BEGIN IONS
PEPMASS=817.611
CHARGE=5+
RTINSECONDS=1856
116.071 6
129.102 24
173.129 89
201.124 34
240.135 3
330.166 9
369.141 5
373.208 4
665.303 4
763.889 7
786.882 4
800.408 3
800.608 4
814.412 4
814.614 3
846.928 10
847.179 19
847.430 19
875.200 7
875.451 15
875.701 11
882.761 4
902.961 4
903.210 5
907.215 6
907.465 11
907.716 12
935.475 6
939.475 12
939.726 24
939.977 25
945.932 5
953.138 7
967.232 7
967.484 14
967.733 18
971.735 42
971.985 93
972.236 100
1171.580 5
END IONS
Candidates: {"SIEEQLGTEIKPIPSNIDKSLYVAEYHSEPVEDEKP": 0.60, "something else": 0.40}
Measured neutral mass: 4083.019 Da
Interpreted peaks:
116.071  y1
373.208  y3
665.303  y11^2
882.761  y23^3
201.124  b2
330.166  b3
173.129  a2

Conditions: Sample organism: Homo sapiens. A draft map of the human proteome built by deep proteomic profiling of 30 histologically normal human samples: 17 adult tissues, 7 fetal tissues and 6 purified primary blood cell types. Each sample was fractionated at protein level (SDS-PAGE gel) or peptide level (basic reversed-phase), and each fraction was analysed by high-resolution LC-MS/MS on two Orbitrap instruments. Sample details: clinical group: histologically normal; time: fetal; material: ovary; extract: basic reversed-phase peptide fractionation; method: basic reversed-phase fractionation, LTQ Orbitrap Velos; fraction: 12. Peptides were fragmented with HCD.